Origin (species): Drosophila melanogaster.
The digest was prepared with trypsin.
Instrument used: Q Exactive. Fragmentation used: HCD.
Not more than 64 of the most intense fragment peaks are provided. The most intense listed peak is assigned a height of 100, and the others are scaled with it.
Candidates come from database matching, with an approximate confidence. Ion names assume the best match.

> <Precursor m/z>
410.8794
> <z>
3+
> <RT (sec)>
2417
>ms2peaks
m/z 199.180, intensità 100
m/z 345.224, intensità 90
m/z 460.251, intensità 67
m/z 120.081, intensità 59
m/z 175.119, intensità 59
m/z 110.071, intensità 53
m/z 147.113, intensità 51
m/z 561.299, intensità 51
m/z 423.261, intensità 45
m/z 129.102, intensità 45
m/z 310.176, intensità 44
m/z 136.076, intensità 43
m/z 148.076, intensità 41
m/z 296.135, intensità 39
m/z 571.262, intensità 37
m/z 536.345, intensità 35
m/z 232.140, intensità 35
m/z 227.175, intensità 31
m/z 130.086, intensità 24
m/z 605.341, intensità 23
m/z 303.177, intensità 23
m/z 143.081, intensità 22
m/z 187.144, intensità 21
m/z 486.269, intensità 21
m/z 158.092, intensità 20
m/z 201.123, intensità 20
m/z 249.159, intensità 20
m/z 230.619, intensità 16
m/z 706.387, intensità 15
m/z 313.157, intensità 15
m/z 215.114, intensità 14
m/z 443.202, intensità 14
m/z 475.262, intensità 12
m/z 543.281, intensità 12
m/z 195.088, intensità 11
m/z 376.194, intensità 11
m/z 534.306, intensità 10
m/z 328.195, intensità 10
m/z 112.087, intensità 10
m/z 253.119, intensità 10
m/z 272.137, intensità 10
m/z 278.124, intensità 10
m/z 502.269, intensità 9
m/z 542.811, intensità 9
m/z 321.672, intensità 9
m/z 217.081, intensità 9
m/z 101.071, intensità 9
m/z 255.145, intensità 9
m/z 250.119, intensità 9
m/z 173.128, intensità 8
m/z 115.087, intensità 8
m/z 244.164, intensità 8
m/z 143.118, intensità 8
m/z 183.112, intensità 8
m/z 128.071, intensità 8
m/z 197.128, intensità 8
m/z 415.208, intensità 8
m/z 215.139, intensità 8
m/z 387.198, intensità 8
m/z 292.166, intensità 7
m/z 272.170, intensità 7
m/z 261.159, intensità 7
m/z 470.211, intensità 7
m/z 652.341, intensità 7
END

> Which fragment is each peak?
175.12 = y1 +R, 232.14 = y2 +G, 345.22 = y3 +L, 460.25 = y4 +D, 561.30 = y5 +T, 296.14 = b3 +TGH, 443.20 = b4 +F, 571.26 = b5 +Q, 158.09 = y1-NH3, 215.11 = y2-NH3, 328.20 = y3-NH3, 278.12 = b3-H2O, 415.21 = a4, 470.21 = int(GHFQ), 101.07 = immonium Q, 110.07 = immonium H, 112.09 = immonium R-NH3, 120.08 = immonium F

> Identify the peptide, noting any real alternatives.
1. TGHFQVTDLGR: 99%

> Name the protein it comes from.
U5 small nuclear ribonucleoprotein 200 kDa helicase (Brr2, Q9VUV9), residues 976 to 986.

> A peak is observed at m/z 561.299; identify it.
Assignment for m/z 561.299: y5, i.e. the last 5 residues (TDLGR), charge 1+.